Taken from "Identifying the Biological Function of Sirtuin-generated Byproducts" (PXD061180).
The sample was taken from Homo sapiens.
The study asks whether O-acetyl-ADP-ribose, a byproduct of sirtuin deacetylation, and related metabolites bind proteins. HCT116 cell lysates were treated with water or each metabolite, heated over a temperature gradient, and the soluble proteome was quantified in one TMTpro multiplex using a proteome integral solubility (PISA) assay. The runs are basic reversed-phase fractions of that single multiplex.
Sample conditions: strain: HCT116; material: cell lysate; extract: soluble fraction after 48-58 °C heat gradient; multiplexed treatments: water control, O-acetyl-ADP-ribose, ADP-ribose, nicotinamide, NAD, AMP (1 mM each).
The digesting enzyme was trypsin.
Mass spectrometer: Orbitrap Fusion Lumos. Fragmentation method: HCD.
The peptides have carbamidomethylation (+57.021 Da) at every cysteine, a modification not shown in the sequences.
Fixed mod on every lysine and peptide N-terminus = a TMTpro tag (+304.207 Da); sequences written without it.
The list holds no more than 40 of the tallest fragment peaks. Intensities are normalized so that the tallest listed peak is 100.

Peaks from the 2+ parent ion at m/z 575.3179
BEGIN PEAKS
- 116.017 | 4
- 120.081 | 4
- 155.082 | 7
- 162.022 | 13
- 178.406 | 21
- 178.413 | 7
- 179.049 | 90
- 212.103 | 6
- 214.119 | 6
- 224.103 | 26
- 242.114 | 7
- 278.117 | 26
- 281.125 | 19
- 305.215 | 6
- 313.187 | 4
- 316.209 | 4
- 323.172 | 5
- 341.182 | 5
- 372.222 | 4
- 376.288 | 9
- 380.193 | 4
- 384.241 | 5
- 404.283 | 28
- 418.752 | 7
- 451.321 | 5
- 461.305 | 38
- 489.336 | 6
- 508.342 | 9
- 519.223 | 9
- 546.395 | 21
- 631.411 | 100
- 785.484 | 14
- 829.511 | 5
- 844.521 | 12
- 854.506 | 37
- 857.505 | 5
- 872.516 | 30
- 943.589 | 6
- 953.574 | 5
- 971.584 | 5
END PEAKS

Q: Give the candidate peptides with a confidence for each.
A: VGIGPGSVC (99%)

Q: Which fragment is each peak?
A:
mz,ion
179.05,y1
278.12,y2
519.22,y5
404.28,b1
461.31,b2
631.41,b4
785.48,b6
872.52,b7
971.58,b8
854.51,b7-H2O
953.57,b8-H2O
376.29,a1
546.40,a3
844.52,a7
943.59,a8
155.08,int GP
212.10,int GPG
224.10,int PGS-H2O
242.11,int PGS
341.18,int PGSV
305.22,intact tag

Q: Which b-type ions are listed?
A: b1, b2, b4, b6, b7 and b8.

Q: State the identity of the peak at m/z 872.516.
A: mz=872.516; ion=b7; description=the first 7 residues (VGIGPGS), charge 1+

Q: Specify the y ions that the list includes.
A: y1, y2 and y5.

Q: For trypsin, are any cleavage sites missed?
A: None present.